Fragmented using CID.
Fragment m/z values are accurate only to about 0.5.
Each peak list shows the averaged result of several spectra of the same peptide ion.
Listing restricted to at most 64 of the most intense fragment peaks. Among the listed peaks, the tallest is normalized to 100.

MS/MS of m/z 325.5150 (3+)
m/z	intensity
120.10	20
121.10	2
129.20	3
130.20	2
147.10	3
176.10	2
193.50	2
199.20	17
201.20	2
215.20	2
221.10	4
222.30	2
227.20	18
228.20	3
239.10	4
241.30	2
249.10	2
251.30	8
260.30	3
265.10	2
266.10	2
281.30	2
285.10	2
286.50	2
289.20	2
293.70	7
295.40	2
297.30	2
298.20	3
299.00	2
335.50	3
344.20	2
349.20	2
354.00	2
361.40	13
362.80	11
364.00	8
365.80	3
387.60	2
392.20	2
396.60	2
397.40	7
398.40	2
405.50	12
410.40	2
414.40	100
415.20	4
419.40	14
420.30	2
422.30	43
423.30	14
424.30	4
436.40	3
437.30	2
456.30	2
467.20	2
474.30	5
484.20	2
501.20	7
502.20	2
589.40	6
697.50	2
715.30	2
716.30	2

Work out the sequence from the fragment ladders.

Precursor neutral mass is 973.523 Da (m/z 325.5150, charge state 3+).

y series | from C-terminus | start H2O + H+ (19.018):
y1 147.10: +128.08 = K/Q
y2 260.30: +113.20 = L/I
y3 361.40: +101.10 = T
y4 474.30: +112.90 = L/I
y5 589.40: +115.10 = D
MH+ - last y ion: 385.13 = a gap of unknown composition

b series, read from the N-terminus, beginning at a proton (1.007):
b 501.20: +500.19 = a gap of unknown composition
b 715.30: +214.10 = a gap that fits D + V, or L/I + T (order open)
Last b ion to MH+ minus water: 241.22 = a gap that fits K/Q + L/I (order open)

What the steps support is [gap 385.13]DLTL(K/Q); they leave the rest open. L = Leu or Ile.

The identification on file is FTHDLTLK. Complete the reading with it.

385.13: FTH, 385.175 by calculation
Whole peptide: calculated 973.523 Da, measured 973.523.

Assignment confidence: 0.99
Annotation:
| m/z | ion |
|---|---|
| 120.10 | immonium F |
| 147.10 | y1+ |
| 221.10 | a2+ |
| 251.30 | b4++ |
| 260.30 | y2+ |
| 344.20 | y3-NH3+ |
| 361.40 | y3+ |
| 414.40 | y7++ |
| 474.30 | y4+ |
| 501.20 | b4+ |
| 502.20 | b4+ M+1 |
| 589.40 | y5+ |
| 715.30 | b6+ |